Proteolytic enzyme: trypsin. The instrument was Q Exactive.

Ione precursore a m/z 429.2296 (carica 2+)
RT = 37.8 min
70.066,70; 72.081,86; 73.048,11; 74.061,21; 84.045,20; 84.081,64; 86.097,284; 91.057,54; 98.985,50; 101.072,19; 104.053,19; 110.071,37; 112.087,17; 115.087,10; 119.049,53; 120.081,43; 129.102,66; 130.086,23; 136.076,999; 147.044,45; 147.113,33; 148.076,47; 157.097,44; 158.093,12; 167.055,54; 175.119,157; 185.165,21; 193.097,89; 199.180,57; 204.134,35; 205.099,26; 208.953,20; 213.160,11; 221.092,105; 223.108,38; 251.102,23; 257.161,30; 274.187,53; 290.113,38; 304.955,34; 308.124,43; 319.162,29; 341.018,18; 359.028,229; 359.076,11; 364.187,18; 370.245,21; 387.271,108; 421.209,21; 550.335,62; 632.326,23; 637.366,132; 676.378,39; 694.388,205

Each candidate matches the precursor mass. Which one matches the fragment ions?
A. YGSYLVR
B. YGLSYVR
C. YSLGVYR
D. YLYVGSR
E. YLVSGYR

A, sequence YGSYLVR. Matched b and y ion counts: 8 for A, 6 for B, 5 for C, 2 for D and 2 for E.

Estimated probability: 99%
Peak annotations:
72.081  immonium V
86.097  immonium L/I
112.087  immonium R-NH3
136.076  immonium Y
158.093  y1-NH3
175.119  y1
185.165  int. LV-CO
193.097  a2
213.160  int. LV
221.092  b2
223.108  int. SY-CO
251.102  int. SY
257.161  y2-NH3
274.187  y2
290.113  b3-H2O
308.124  b3
364.187  int. SYL
370.245  y3-NH3
387.271  y3
421.209  int. GSYL
550.335  y4
637.366  y5
676.378  y6-H2O
694.388  y6